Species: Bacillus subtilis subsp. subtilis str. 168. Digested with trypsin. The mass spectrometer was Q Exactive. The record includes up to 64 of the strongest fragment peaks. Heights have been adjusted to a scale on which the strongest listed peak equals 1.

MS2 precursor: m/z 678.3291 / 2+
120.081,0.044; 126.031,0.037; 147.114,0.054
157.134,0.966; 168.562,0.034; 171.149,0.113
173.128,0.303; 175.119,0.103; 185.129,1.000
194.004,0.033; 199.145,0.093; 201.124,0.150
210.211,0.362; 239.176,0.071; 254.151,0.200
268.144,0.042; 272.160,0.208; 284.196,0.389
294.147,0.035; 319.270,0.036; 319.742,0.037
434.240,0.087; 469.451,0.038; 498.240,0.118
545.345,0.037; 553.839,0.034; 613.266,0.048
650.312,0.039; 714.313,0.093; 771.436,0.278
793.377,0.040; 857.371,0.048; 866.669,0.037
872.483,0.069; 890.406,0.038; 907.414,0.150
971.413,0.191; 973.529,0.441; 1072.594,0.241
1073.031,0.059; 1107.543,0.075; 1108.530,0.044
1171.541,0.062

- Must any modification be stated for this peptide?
  Yes. The peptide carries the following: methylation on E6 and oxidation on M11.

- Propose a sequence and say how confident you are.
  ALSLNE[Methyl]TDGFM[Oxidation]K
Match confidence: very likely, 90%
Runners-up: -

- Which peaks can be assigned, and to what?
  147.114 = y1, 294.147 = y2, 498.240 = y4, 613.266 = y5, 714.313 = y6, 857.371 = y7, 971.413 = y8, 1171.541 = y10, 185.129 = b2, 272.160 = b3, 434.240 = y4-CH4SO, 650.312 = y6-CH4SO, 793.377 = y7-CH4SO, 907.414 = y8-CH4SO, 254.151 = b3-H2O, 157.134 = a2, 173.128 = int(LS-CO), 201.124 = int(LS), 120.081 = immonium F

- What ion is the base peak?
  That's b2 at m/z 185.129, in other words the first 2 residues (AL), charge 1+.

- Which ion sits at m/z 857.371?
  m/z 857.371 is assigned as y7, that is, the last 7 residues (ETDGFMK), charge 1+.